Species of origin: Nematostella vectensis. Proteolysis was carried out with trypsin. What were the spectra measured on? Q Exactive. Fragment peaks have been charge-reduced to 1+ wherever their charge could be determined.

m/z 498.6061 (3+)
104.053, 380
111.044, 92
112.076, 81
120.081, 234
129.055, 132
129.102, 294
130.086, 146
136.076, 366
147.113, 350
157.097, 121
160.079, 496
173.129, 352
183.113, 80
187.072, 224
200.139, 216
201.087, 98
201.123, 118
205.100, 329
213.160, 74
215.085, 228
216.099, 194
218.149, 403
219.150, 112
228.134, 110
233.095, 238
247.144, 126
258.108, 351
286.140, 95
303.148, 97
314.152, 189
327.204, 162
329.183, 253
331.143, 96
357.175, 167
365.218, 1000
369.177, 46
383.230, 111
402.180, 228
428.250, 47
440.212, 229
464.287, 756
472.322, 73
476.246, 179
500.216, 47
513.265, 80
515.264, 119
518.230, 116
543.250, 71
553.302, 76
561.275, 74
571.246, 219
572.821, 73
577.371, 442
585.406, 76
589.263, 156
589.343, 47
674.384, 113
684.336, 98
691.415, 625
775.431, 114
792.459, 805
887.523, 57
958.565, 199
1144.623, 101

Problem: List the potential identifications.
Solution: MTVGEALTNLVFAK
Chance of being right: 0.99

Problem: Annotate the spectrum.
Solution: immonium M at 104.053 | immonium F at 120.081 | y(1)-H2O at 129.102 | y(1)-NH3 at 130.086 | y(1) at 147.113 | VG internal at 157.097 | y(3)²⁺ at 183.113 | GE internal at 187.072 | y(2)-H2O at 200.139 | EA internal at 201.087 | y(2)-NH3 at 201.123 | a(2) at 205.100 | LV internal at 213.160 | b(2)-H2O at 215.085 | TN internal at 216.099 | y(2) at 218.149 | VF-CO internal at 219.150 | NL internal at 228.134 | b(2) at 233.095 | VF internal at 247.144 | GEA internal at 258.108 | VGE internal at 286.140 | b(3)-H2O at 314.152 | NLV internal at 327.204 | LTN internal at 329.183 | VGEA internal at 357.175 | y(3) at 365.218 | TNLV internal at 428.250 | y(4) at 464.287 | b(5)-H2O at 500.216 | b(5) at 518.230 | y(11)-H2O²⁺ at 572.821 | y(5) at 577.371 | b(6) at 589.263 | y(6)-NH3 at 674.384 | b(7)-H2O at 684.336 | y(6) at 691.415 | y(7)-NH3 at 775.431 | y(7) at 792.459 | y(9)-H2O at 958.565

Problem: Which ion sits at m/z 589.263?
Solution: The annotation at m/z 589.263 is b(6), which stands for the first 6 residues (MTVGEA), charge 1+.